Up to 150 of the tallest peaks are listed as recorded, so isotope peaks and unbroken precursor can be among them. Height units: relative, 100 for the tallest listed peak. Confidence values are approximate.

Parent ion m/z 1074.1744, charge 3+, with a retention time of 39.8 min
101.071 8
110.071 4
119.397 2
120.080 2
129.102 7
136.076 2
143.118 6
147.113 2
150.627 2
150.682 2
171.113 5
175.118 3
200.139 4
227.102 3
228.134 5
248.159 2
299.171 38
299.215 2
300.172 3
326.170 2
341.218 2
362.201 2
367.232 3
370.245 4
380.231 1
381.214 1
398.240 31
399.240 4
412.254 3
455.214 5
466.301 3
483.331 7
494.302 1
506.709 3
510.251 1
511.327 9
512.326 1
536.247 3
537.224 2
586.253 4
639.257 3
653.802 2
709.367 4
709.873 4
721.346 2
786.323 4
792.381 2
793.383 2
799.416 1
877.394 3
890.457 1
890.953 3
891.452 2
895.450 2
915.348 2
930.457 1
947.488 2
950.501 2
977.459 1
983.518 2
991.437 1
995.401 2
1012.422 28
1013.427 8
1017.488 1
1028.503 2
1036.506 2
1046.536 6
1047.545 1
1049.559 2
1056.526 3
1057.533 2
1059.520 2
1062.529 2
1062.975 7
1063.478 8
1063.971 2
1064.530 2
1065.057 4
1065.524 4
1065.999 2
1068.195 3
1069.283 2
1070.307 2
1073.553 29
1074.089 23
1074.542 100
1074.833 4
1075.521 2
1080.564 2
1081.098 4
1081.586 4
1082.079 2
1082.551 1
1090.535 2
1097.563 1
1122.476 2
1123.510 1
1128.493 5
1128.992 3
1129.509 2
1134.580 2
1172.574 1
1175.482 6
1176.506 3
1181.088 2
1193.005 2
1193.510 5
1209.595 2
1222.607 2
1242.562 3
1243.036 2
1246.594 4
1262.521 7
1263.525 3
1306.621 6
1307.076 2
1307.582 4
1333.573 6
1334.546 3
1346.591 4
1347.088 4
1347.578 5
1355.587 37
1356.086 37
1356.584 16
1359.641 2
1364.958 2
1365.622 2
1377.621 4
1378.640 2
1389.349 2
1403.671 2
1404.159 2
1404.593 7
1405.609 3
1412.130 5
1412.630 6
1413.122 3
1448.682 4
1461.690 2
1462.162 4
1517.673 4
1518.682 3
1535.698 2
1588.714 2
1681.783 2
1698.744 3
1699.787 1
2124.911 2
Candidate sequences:
#1 GIQVLPEVEMPGHNMALAASYPEFCC[Propionamide]NTK: 90%
Formula: C140H218N36O43S4
Precursor error: +4.7 ppm
Share of listed intensity explained: 55%
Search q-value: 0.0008
Protein match: beta-N-acetylhexosaminidase (Amuc_1032, B2UQX3)
Protein positions: 203-231
Order not shown by the fragments: G1-I2, P11-M15, P22-E23
Labelled peaks:
101.071  imm Q
110.071  imm H
120.080  imm F
129.102  y1-H2O
136.076  imm Y
143.118  a2
147.113  y1
171.113  b2
200.139  QV-CO internal
227.102  PE internal
228.134  QV internal
248.159  y2
299.171  b3
300.172  b3+i
326.170  PEV internal
341.218  IQV internal
362.201  y3
370.245  a4
380.231  b4-H2O
381.214  b4-NH3
398.240  b4
399.240  b4+i
455.214  PEVE internal
483.331  a5
494.302  b5-NH3
506.709  y8(2+)
511.327  b5
512.326  b5+i
536.247  y4
537.224  PGHNM internal
586.253  PEVEM internal
639.257  y5
786.323  y6
995.401  y8-NH3
1012.422  y8
1013.427  y8+i
1062.975  y19(2+)
1063.478  y19(2+)+i
1063.971  y19(2+)+2i
1128.493  y20(2+)
1128.992  y20(2+)+i
1175.482  y9
1193.005  y21(2+)
1209.595  b23-NH3(2+)
1242.562  y22(2+)
1262.521  y10
1263.525  y10+i
1307.076  y23(2+)
1307.582  y23(2+)+i
1333.573  y11
1346.591  y24-H2O(2+)
1347.088  y24-H2O(2+)+i
1347.578  y24-H2O(2+)+2i
1355.587  y24(2+)
1356.086  y24(2+)+i
1356.584  y24(2+)+2i
1404.593  y12
1405.609  y12+i
1412.130  y25(2+)
1412.630  y25(2+)+i
1413.122  y25(2+)+2i
1461.690  y26(2+)
1517.673  y13
1518.682  y13+i
1588.714  y14
2124.911  y19

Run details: Source organism: Akkermansia muciniphila ATCC BAA-835. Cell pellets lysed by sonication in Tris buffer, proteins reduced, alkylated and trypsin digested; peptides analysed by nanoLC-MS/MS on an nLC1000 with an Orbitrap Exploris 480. Sample conditions: strain: MucT (ATCC BAA-835); material: cells; medium: basal medium; treatment: vehicle control; time: 21 h. Protein digestion was performed with trypsin. Mass spectrometer: Orbitrap Exploris 480. Fragmentation method: HCD.